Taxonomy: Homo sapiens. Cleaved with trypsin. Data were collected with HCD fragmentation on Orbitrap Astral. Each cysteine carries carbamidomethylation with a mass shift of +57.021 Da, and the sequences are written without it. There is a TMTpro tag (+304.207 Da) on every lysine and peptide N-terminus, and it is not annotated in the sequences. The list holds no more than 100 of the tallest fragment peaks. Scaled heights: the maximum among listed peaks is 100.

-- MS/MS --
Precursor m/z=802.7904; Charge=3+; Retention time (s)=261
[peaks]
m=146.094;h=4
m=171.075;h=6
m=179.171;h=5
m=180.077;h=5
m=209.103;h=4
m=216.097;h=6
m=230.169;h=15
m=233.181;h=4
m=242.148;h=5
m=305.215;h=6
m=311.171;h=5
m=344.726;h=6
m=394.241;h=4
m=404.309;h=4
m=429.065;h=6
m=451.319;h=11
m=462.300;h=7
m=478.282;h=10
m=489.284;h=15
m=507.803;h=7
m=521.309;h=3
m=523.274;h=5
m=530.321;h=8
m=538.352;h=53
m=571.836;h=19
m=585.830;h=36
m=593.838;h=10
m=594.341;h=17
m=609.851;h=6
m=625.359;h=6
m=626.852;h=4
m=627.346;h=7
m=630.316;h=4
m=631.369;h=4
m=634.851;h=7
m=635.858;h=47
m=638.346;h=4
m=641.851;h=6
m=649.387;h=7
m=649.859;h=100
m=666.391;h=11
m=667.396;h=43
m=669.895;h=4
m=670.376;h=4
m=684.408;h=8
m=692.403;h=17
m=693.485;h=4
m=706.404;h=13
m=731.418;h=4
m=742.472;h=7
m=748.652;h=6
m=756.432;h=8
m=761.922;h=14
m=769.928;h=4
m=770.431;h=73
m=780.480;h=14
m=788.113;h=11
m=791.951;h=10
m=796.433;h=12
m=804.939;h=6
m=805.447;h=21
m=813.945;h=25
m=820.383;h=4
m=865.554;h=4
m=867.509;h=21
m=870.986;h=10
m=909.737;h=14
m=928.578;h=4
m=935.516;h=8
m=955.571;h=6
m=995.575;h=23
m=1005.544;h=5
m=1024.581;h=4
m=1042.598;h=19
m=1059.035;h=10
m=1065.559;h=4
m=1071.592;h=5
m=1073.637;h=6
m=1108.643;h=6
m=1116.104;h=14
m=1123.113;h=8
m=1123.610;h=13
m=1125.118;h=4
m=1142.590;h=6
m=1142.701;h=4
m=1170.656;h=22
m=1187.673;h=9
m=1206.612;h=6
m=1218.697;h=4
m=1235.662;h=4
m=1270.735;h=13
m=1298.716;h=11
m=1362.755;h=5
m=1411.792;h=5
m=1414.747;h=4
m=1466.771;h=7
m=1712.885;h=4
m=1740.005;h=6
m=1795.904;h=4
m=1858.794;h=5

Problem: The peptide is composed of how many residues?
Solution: 17 residues long.

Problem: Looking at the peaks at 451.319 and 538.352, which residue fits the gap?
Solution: Observed difference: 87.033. Matching residue: serine (S). Residue mass: 87.032.

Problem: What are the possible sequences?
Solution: {"RPSAAPASQQLQSLESK": 0.99}

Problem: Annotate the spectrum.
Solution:
451.32 y1
538.35 y2
667.40 y3
780.48 y4
867.51 y5
995.58 y6
1108.64 y7
761.92 y11 2+
394.24 b5 2+
955.57 b7
478.28 b7 2+
1042.60 b8
1170.66 b9
585.83 b9 2+
1298.72 b10
649.86 b10 2+
1411.79 b11
706.40 b11 2+
770.43 b12 2+
813.95 b13 2+
649.39 y3-H2O
489.28 y6-H2O 2+
1218.70 y8-H2O
609.85 y8-H2O 2+
1024.58 b8-H2O
804.94 b13-H2O 2+
216.10 int SQ
242.15 int QL
311.17 int AAPA
305.22 tag ion

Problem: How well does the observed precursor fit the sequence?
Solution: The calculated m/z comes out at 802.7914, for an error of -1.2 ppm.